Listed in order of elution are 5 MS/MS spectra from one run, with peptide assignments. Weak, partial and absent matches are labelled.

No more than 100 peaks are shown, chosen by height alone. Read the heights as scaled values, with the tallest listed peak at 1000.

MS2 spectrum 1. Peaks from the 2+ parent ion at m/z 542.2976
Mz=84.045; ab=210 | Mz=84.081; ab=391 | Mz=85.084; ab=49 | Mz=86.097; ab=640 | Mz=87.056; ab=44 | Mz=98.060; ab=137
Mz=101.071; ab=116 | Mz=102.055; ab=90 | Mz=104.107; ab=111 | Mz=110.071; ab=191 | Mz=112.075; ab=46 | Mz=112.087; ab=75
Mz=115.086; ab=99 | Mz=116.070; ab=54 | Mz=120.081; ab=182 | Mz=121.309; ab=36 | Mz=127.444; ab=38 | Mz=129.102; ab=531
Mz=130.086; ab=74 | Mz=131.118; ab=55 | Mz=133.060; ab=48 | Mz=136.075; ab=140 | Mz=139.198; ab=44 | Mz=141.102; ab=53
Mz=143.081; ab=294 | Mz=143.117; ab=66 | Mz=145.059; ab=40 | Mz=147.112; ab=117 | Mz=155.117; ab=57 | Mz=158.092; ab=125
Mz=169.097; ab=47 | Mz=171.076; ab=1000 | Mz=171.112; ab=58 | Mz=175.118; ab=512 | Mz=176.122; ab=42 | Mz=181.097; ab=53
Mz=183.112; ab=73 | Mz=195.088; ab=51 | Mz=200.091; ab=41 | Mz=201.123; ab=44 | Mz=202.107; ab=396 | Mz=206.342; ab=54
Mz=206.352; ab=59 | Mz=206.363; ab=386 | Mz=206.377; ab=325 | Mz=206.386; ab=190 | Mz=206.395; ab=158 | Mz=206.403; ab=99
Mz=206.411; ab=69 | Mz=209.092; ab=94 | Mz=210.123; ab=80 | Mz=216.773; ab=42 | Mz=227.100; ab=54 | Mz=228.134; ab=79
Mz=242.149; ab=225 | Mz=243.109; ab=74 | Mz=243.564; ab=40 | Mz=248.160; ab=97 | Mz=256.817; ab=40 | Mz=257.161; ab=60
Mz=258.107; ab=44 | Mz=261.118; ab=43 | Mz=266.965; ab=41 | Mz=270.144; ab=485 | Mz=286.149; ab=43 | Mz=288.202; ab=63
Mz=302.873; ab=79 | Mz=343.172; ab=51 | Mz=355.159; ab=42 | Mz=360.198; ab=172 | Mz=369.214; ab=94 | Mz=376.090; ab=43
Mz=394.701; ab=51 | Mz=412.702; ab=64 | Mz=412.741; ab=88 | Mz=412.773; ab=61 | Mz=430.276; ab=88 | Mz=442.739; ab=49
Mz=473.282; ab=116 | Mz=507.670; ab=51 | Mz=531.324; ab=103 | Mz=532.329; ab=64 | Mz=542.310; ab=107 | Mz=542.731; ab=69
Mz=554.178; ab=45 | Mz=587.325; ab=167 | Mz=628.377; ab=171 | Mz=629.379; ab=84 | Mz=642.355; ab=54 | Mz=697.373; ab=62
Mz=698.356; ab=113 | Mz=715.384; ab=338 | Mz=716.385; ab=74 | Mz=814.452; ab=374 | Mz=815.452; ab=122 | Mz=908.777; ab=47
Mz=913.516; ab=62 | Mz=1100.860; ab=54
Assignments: Imm-Q-NH3 84.045; Imm-L/I 86.097; Imm-N 87.056; Imm-Q 101.071; Imm-R-NH3 112.087; a2 143.081; internal-IG-CO 143.117; y1-NH3 158.092; b2 171.076; internal-IG 171.112; y1 175.118; y1 iso1 176.122; internal-VQ 228.134; a3 242.149; internal-QN 243.109; b3 270.144; y2-NH3 286.149; y3-NH3 343.172; y3 360.198; b4 369.214; y4 473.282; y5 587.325; y6-NH3 698.356; y6 715.384; y6 iso1 716.385; y7 814.452; y7 iso1 815.452; y8 913.516
Best candidate: [Delta:H(2)C(2)]-SGVVQNIGQR [0.85] or none of these [0.15]
Calculated mass: 1082.5833 Da; Source protein: Small ribosomal subunit protein uS5m (Mrps5, Q99N87); Neutral mass: 1082.581 Da

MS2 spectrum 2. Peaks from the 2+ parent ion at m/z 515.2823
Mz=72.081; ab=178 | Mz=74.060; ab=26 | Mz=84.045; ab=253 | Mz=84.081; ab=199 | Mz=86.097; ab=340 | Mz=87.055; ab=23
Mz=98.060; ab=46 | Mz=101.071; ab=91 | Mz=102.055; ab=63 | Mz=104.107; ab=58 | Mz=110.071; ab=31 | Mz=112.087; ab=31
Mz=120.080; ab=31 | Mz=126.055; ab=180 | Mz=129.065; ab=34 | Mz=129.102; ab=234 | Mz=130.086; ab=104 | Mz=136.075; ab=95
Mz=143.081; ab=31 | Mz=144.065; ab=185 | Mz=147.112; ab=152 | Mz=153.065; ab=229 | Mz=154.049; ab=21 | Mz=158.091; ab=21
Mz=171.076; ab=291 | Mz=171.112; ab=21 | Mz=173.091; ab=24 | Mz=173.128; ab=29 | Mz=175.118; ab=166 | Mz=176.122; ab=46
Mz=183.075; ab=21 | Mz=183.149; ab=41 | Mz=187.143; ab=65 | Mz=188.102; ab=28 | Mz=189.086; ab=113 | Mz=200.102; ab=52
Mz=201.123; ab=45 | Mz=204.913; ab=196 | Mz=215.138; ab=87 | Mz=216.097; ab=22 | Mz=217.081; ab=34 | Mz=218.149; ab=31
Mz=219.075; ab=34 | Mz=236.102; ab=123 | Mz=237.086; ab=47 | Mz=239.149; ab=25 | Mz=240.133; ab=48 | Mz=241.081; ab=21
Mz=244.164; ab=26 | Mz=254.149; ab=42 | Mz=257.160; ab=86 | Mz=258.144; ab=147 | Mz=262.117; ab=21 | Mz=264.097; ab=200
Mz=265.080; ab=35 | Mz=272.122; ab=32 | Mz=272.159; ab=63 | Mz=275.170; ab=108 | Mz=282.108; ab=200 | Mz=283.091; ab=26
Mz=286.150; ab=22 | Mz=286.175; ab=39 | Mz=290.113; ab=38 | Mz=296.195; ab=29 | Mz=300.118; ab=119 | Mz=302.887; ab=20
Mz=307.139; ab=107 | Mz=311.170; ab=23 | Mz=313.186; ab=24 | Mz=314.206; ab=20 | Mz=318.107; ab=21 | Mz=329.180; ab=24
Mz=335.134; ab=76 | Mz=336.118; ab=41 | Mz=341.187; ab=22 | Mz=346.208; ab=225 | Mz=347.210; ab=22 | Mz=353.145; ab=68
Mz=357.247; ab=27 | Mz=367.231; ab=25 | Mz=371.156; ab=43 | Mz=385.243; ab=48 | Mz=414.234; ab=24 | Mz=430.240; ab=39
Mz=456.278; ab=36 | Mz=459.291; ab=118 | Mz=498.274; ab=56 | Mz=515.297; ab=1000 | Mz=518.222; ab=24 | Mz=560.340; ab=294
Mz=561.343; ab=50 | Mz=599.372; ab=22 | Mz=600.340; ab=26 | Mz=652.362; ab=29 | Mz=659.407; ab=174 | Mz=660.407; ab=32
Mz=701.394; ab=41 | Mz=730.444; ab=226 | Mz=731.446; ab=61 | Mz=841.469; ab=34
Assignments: Imm-V 72.081; Imm-T 74.060; Imm-E-H2O 84.045; Imm-K-NH3 84.081; Imm-L/I 86.097; Imm-Q 101.071; Imm-E 102.055; y1-H2O 129.102; y1-NH3 130.086; a1 144.065; y1 147.112; y2-H2O 257.160; y2-NH3 258.144; a2 272.122; y5-NH3²⁺ 272.159; y2 275.170; b2-H2O 282.108; b2-NH3 283.091; internal-TLA 286.175; internal-VTL-H2O 296.195; b2 300.118; internal-LAQ 313.186; internal-VTL 314.206; y3-NH3 329.180; y3 346.208; y3 iso1 347.210; b3-H2O 353.145; b3 371.156; internal-AVTL 385.243; internal-TLAQ 414.234; y4 459.291; y5 560.340; y5 iso1 561.343; y6 659.407; y6 iso1 660.407; y7 730.444; y7 iso1 731.446; y8-NH3 841.469
Best candidate: [Acetyl]-EQAVTLAQK [0.80] or none of these [0.20]
Neutral mass: 1028.550 Da

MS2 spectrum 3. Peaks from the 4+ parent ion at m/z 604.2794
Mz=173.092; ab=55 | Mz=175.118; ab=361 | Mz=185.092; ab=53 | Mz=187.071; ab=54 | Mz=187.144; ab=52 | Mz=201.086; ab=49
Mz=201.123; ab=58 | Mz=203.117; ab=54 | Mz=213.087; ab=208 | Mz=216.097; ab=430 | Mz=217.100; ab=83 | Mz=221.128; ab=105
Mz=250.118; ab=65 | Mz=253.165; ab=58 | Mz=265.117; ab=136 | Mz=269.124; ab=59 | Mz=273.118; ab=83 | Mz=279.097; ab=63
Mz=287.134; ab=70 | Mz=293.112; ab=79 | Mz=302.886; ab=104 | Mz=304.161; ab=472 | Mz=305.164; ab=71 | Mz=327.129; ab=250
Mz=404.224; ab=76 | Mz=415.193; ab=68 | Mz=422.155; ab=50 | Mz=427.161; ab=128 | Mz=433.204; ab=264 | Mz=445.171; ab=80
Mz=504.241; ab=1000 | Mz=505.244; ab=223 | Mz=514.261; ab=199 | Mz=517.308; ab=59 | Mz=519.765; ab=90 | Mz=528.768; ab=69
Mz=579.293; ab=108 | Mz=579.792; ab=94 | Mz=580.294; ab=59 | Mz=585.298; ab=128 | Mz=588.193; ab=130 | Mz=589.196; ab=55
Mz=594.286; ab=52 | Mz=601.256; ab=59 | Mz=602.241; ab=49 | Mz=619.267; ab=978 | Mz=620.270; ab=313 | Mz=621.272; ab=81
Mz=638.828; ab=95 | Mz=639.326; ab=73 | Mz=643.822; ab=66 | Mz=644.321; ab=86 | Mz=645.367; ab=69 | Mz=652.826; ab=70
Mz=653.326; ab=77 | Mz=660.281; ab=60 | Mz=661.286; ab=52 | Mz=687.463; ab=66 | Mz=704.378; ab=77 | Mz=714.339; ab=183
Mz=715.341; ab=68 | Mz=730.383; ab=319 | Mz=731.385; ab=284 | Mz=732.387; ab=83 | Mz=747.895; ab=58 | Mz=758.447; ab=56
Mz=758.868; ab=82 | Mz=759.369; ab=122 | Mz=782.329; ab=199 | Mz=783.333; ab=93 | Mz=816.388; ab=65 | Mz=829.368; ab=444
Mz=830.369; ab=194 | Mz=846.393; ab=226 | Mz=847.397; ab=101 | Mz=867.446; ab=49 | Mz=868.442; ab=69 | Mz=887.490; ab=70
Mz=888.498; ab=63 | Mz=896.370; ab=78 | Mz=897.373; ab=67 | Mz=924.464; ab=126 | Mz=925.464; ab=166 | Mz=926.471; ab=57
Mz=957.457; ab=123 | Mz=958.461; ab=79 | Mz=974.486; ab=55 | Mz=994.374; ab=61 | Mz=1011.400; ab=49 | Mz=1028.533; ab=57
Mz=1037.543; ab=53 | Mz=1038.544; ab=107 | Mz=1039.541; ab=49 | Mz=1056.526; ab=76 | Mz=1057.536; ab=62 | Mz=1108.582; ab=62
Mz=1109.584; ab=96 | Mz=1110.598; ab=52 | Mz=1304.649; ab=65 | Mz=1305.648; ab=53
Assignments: internal-AE-CO 173.092; y1 175.118; internal-PD-CO 185.092; internal-DA 187.071; internal-AE 201.086; internal-VT 201.123; internal-PD 213.087; b2-NH3 253.165; internal-YD 279.097; y2-NH3 287.134; y2 304.161; y2 iso1 305.164; internal-PDN 327.129; y3-H2O 415.193; y3 433.204; y4 504.241; y4 iso1 505.244; b4 514.261; b9-H2O²⁺ 519.765; b9²⁺ 528.768; b10²⁺ 579.293; b10²⁺ iso1 579.792; b10²⁺ iso2 580.294; b5 585.298; y5-H2O 601.256; y5-NH3 602.241; y5 619.267; y5 iso1 620.270; y5 iso2 621.272; b11-H2O²⁺ 643.822; b11-H2O²⁺ iso1 644.321; b11²⁺ 652.826; b11²⁺ iso1 653.326; b6 714.339; b6 iso1 715.341; b13²⁺ 758.868; b13²⁺ iso1 759.369; y6 782.329; y6 iso1 783.333; b7 829.368; b7 iso1 830.369; y7 896.370; y7 iso1 897.373; b8 957.457; b8 iso1 958.461; y8-NH3 994.374; y8 1011.400; a9 1028.533; b9 1056.526; b9 iso1 1057.536; b11 1304.649; b11 iso1 1305.648
Best candidate: IREDAEDKVTFPDNYDAEER selected as M+2 [0.99]
Elemental formula: C102H154N28O40; Calculated mass: 2411.0877 Da; Source protein: Inactive ADP-ribosyltransferase ARH2 (Adprhl1, Q8BGK2); Neutral mass: 2413.088 Da (M+2 peak)

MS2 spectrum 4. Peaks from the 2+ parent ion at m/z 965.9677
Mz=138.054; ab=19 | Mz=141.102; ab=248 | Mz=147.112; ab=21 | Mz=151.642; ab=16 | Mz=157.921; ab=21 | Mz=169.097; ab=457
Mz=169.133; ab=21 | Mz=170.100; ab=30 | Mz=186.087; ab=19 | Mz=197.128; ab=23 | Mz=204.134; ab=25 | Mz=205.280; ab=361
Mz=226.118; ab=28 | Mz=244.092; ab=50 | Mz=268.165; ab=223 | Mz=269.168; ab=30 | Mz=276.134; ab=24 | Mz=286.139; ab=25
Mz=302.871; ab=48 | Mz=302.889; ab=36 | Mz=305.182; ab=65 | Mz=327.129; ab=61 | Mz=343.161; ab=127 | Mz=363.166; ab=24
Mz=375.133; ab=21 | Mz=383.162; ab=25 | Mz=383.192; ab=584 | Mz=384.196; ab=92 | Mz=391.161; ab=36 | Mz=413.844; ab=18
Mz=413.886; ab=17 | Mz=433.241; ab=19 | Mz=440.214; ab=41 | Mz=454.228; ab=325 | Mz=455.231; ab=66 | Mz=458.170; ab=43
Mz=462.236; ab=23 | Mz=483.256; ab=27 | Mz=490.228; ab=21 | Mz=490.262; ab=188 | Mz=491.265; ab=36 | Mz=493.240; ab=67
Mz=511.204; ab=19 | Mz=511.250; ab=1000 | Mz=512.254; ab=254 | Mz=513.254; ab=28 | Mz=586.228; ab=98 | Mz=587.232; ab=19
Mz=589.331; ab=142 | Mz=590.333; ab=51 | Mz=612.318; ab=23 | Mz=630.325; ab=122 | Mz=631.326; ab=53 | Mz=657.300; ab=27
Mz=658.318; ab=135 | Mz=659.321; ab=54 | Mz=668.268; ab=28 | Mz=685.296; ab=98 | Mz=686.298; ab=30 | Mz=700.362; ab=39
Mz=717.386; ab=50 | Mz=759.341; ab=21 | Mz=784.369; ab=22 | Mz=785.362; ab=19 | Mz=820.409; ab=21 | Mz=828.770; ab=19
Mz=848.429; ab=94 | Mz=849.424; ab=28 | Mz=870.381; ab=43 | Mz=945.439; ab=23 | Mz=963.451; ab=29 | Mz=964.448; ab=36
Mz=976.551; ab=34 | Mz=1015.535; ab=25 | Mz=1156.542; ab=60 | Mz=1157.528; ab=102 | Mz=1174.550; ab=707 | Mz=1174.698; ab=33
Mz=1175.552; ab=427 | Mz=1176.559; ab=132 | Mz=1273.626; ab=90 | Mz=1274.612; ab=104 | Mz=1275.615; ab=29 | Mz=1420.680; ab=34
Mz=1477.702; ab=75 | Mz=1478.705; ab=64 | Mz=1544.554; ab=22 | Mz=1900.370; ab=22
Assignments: a2 141.102; y1 147.112; b2 169.097; internal-VP-CO 169.133; b2 iso1 170.100; internal-GQ 186.087; internal-VP 197.128; y2 204.134; internal-DAG 244.092; b3 268.165; b3 iso1 269.168; internal-AGF 276.134; internal-AVD 286.139; y3 305.182; internal-PND 327.129; internal-VDAG 343.161; internal-DMQ 375.133; b4 383.192; b4 iso1 384.196; internal-DAGF 391.161; y4 433.241; b5 454.228; b5 iso1 455.231; internal-PNDM 458.170; a6 483.256; y5 490.262; y5 iso1 491.265; b6-H2O 493.240; b6 511.250; b6 iso1 512.254; b6 iso2 513.254; internal-PNDMQ 586.228; internal-PNDMQ iso1 587.232; y6 589.331; y6 iso1 590.333; a7 630.325; a7 iso1 631.326; b7 658.318; b7 iso1 659.321; internal-PNDMQV 685.296; internal-PNDMQV iso1 686.298; y7-NH3 700.362; y7 717.386; y8 848.429; y9-H2O 945.439; y9 963.451; y11-H2O 1156.542; y11-NH3 1157.528; y11 1174.550; y11 iso1 1175.552; y11 iso2 1176.559; y12 1273.626; y13 1420.680; y14 1477.702; y14 iso1 1478.705
Best candidate: [Delta:H(2)C(2)]-AAVDAGFVPNDMQVGQTGK [0.90]
Calculated mass: 1929.9255 Da; Source protein: Electron transfer flavoprotein subunit alpha, mitochondrial (Etfa, Q99LC5); Neutral mass: 1929.921 Da

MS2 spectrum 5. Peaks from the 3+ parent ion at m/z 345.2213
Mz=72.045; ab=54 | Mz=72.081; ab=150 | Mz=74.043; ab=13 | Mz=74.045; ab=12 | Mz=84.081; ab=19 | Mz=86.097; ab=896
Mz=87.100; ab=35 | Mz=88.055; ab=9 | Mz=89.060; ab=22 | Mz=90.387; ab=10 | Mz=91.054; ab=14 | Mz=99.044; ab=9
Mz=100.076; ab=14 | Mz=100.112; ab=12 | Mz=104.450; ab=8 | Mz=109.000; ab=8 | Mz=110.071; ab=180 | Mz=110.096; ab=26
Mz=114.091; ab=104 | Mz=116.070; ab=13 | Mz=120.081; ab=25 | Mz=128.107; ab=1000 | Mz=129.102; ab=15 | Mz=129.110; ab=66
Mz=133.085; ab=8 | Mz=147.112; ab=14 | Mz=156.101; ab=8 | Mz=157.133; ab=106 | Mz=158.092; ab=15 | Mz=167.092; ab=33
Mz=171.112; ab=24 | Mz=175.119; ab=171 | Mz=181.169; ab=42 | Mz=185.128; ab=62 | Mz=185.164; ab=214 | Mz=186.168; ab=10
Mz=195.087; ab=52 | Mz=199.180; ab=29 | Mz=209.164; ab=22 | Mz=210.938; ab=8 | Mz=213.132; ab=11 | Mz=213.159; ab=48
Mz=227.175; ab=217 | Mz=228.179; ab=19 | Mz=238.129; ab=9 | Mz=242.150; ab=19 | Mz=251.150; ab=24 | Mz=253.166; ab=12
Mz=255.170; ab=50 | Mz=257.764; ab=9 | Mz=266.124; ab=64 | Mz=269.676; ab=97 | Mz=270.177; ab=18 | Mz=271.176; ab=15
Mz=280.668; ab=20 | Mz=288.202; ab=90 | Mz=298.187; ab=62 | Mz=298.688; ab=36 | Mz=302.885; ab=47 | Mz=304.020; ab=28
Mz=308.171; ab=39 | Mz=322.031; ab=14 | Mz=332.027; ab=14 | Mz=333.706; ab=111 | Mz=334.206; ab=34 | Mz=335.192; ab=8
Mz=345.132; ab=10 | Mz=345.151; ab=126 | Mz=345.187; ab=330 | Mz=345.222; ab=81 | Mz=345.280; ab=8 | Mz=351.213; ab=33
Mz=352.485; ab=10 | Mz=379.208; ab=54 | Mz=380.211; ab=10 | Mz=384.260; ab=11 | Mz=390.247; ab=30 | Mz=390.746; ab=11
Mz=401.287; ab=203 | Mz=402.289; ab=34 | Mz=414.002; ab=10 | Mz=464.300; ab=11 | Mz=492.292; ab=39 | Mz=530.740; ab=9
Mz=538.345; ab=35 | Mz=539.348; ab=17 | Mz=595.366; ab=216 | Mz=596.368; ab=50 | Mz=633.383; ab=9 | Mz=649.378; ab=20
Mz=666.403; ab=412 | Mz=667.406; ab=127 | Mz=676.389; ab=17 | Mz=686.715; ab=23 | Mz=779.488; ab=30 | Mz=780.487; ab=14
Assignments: Imm-V 72.081; Imm-L/I 86.097; Imm-L/I iso1 87.100; Imm-H 110.071; a1 128.107; a1 iso1 129.110; b1 156.101; internal-IA-CO 157.133; y1-NH3 158.092; internal-GH-CO 167.092; y1 175.119; internal-IA 185.128; internal-VI-CO 185.164; internal-VI-CO iso1 186.168; internal-GH 195.087; internal-VI 213.159; a2 227.175; a2 iso1 228.179; internal-IAG 242.150; internal-HL 251.150; b2 255.170; internal-AGH 266.124; y4²⁺ 269.676; y4²⁺ iso1 270.177; y2-NH3 271.176; y2 288.202; y5²⁺ 298.187; y5²⁺ iso1 298.688; internal-GHL 308.171; y6²⁺ 333.706; y6²⁺ iso1 334.206; p³⁺ 345.222; internal-IAGH 379.208; internal-IAGH iso1 380.211; y3-NH3 384.260; y7²⁺ 390.247; y7²⁺ iso1 390.746; y3 401.287; y3 iso1 402.289; y4 538.345; y4 iso1 539.348; y5 595.366; y5 iso1 596.368; y6-NH3 649.378; y6 666.403; y6 iso1 667.406; y7 779.488; y7 iso1 780.487
Best candidate: [Acetyl]-LVIAGHLLR [0.85] or none of these [0.15]
Elemental formula: C48H84N14O11; Calculated mass: 1032.6444 Da; Source protein: Short-chain specific acyl-CoA dehydrogenase, mitochondrial (Acads, Q07417); Neutral mass: 1032.642 Da

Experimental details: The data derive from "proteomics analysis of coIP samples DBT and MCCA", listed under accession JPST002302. The biological source of the sample is Mus musculus. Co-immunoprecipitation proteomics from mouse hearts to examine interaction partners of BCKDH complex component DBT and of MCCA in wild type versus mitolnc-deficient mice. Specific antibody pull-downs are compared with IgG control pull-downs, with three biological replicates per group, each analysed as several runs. Recorded for this sample: genotype: wild type; treatment: IgG control pull-down. The enzyme used for digestion was trypsin. Fragment spectra were generated by HCD and measured on Q Exactive.